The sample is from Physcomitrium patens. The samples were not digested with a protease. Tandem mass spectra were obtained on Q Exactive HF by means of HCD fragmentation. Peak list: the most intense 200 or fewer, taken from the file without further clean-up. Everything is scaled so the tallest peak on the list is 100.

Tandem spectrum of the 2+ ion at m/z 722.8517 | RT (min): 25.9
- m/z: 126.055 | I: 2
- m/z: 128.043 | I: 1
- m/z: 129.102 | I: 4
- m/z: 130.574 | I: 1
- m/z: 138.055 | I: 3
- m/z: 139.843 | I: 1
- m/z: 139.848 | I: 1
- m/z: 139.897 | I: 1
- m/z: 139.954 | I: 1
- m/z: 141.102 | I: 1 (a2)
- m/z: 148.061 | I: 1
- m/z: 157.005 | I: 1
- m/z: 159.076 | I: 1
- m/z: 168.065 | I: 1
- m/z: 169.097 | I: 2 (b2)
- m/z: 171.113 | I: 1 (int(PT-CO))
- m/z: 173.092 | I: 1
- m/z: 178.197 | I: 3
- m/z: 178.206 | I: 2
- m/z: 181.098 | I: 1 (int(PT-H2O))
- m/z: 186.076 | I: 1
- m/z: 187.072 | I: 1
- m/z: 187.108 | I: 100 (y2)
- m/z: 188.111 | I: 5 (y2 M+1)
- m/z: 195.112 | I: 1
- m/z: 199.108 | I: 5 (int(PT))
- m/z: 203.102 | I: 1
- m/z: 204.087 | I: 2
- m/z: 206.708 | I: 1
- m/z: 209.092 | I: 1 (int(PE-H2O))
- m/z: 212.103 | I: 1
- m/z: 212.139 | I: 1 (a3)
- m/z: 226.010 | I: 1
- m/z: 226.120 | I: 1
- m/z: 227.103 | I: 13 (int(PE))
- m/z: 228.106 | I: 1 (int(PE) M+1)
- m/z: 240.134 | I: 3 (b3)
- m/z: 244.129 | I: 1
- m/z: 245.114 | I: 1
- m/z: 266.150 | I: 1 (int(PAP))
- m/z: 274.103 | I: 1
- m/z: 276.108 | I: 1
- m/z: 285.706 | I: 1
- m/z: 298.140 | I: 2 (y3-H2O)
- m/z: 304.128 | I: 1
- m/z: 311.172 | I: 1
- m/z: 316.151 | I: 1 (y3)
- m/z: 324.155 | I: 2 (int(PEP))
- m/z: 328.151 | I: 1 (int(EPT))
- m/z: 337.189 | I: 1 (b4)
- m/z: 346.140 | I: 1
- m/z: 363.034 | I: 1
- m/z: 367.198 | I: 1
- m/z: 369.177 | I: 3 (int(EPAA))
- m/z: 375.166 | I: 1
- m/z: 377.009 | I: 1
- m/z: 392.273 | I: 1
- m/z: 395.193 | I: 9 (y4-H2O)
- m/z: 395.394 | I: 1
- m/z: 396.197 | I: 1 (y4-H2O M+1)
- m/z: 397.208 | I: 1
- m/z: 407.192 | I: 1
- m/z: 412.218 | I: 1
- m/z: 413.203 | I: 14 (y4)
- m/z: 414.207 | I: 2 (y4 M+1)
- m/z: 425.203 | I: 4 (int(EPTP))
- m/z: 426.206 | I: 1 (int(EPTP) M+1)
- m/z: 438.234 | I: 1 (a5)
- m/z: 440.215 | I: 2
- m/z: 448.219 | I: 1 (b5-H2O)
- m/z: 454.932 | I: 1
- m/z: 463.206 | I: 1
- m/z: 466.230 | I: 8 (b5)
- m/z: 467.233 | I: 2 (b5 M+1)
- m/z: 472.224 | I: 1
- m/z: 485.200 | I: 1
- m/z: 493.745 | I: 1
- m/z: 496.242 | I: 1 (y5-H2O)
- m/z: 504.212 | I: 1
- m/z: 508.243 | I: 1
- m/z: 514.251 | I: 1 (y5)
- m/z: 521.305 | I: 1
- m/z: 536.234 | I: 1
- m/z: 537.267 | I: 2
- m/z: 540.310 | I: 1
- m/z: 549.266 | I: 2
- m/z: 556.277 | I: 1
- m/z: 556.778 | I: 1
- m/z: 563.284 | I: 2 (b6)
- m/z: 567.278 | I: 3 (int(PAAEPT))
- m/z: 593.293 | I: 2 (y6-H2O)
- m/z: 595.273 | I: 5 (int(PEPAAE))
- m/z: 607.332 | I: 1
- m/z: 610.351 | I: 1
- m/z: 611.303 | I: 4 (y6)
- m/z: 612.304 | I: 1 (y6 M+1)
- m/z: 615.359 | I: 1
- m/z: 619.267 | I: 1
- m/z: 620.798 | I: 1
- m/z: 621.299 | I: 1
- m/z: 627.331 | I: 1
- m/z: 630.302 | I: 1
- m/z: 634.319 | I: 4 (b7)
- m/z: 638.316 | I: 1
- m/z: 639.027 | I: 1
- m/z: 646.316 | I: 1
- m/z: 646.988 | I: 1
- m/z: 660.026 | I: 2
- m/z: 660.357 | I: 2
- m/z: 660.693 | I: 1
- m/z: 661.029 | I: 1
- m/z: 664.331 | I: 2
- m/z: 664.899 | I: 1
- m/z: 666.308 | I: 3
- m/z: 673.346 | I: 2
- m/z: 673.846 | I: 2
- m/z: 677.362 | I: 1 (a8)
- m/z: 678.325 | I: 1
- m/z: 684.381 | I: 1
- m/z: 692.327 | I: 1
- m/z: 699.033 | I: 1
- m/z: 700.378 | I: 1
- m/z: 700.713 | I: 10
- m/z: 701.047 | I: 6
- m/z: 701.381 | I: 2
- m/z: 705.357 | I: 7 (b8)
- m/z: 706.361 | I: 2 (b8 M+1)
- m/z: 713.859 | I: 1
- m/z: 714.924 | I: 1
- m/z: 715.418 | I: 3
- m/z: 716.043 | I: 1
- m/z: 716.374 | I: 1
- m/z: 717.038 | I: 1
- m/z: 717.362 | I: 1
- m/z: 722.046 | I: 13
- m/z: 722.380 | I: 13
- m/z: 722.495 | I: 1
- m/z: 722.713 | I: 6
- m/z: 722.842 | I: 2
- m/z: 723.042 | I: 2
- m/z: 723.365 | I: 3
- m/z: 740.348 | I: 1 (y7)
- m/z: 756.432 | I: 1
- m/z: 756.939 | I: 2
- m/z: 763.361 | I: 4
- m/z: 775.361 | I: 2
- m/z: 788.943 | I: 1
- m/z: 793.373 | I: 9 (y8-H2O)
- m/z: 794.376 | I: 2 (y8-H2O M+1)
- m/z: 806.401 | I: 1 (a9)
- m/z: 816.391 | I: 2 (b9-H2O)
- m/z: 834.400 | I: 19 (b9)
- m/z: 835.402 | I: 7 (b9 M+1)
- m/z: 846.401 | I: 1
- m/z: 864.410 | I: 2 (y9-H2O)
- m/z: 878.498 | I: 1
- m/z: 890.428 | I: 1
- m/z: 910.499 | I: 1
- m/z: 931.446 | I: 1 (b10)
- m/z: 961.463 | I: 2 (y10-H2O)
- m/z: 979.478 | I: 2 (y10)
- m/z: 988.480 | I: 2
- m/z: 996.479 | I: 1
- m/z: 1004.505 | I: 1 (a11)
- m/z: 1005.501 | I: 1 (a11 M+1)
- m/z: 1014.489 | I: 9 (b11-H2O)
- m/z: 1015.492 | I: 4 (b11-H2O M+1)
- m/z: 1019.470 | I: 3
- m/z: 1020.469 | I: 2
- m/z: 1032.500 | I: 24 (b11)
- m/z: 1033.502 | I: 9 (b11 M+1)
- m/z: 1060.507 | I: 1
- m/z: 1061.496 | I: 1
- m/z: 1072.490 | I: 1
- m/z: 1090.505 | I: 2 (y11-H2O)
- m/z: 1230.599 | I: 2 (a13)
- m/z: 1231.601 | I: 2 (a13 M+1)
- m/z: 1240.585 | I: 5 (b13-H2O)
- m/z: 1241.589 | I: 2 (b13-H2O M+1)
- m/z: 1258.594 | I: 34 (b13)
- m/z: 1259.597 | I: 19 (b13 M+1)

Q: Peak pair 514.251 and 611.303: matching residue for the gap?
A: Between the peaks lies a gap of 97.052, matching proline (P), for which the residue mass is 97.053.

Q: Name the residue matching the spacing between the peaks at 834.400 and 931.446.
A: Peak-to-peak difference 97.046; matches proline (P), residue mass 97.053.

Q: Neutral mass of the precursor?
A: Take the m/z, subtract 1.00728, multiply what remains by 2, and you get 1443.689 Da.

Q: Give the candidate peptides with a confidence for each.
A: APAPEPAAEPTPEPA, probability 99%

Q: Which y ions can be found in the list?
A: y2, y3, y4, y5, y6, y7 and y10.

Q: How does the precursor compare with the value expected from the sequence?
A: Calculation gives m/z 722.8514, hence an error of +0.5 ppm.

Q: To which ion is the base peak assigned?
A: The peak at m/z 187.108 belongs to y2, i.e. the last 2 residues (PA), charge 1+.